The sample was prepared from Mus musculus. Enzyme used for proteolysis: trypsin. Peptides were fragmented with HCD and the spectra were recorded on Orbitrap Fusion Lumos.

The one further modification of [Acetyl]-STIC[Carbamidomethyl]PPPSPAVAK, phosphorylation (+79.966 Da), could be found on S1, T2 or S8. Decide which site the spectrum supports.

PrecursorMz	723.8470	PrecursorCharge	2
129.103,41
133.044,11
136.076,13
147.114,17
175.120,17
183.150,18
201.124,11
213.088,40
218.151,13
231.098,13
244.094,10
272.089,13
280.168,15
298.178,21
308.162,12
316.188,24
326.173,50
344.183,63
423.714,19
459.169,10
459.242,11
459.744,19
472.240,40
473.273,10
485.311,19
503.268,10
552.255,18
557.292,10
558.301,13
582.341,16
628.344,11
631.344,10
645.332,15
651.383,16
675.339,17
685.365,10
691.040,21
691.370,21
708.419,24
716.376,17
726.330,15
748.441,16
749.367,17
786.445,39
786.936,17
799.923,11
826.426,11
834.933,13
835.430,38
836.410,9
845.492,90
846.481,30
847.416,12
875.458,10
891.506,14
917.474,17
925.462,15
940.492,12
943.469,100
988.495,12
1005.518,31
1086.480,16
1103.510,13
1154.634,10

Ion(s) b3 at 344.183, y9²⁺ at 472.240 and y9 at 943.469: match for S8, no match for T2. The modification must be on S8, not on S1, to fit b3 at 344.183, y9²⁺ at 472.240 and y9 at 943.469. The modified residue is S8: [Acetyl]-STIC[Carbamidomethyl]PPPS[Phospho]PAVAK.

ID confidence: 99%
Fragment matches: 147.114: y1 +K, 218.151: y2 +A, 485.311: y5 +PAV, 749.367: y7 +PS[Phospho], 423.714: y8²⁺ +P, 943.469: y9 +P, 472.240: y9²⁺, 1103.510: y10 +C[Carbamidomethyl], 552.255: y10²⁺, 231.098: b2 +[Acetyl]-ST, 344.183: b3 +I, 129.103: y1-H2O, 201.124: y2-NH3, 651.383: y7-H3PO4, 748.441: y8-H3PO4, 845.492: y9-H3PO4, 925.462: y9-H2O, 1005.518: y10-H3PO4, 1086.480: y10-NH3, 503.268: y10-H3PO4²⁺, 213.088: b2-H2O, 326.173: b3-H2O, 316.188: a3, 459.169: PPPS[Phospho] internal, 133.044: immonium C(cam)